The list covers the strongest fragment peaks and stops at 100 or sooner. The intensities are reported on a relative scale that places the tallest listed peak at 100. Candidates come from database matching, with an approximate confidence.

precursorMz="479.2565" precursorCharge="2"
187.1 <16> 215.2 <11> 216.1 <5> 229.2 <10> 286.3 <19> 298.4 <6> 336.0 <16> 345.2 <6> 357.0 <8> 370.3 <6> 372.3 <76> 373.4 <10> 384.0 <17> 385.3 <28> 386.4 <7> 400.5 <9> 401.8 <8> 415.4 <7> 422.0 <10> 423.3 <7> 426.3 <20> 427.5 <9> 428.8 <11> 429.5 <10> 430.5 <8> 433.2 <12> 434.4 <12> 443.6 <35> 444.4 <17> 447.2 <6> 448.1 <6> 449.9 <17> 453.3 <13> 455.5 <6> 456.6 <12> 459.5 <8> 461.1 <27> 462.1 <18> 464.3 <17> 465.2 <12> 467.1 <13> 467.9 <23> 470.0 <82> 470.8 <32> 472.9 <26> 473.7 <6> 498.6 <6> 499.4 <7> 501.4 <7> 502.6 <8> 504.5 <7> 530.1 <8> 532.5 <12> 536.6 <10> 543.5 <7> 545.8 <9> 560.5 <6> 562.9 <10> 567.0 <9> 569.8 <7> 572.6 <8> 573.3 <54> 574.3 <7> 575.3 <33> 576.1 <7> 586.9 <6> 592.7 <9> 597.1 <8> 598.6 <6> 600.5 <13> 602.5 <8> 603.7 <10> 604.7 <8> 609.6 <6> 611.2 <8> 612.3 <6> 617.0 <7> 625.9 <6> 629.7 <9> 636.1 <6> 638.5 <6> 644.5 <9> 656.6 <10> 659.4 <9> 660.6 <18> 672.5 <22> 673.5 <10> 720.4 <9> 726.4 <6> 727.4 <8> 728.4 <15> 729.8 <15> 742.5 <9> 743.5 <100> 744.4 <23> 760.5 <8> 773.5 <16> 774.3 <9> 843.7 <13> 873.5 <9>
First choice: DVAVM[Oxidation]QLR[Label:13C(6)15N(4)], 0.99
Mods: oxidation on M5 and a heavy SILAC label on R8; Monoisotopic mass: 956.4989 Da; Precursor mass error: -0.4 ppm; Explained intensity: 36%; Source protein: Coatomer subunit alpha (Copa, Q8CIE6); Residues: 351-358; Species: Mus musculus; Measured neutral mass: 956.498 Da; Order taken from the database: D1-V2
Peak annotations: 215.2 [b2], 286.3 [b3], 298.4 [y2], 372.3 [y6^2], 385.3 [b4], 386.4 [b4 iso1], 426.3 [y3], 470.0 [parent-H2O^2], 573.3 [y4], 574.3 [y4 iso1], 672.5 [y5], 673.5 [y5 iso1], 726.4 [y6-NH3], 743.5 [y6], 744.4 [y6 iso1], 773.5 [b7], 774.3 [b7 iso1]

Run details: Source organism: Mus musculus. The sample: strain: MIN6; material: cell lysate; treatment: RNA pull-down; bait: Pax6os1 (heavy) mixed with Slc16a1 3' UTR control (light). Digestion was done with trypsin. MS2 spectra: CID, acquired on Orbitrap Fusion. MS2 resolution: low (0.5 m/z tolerance).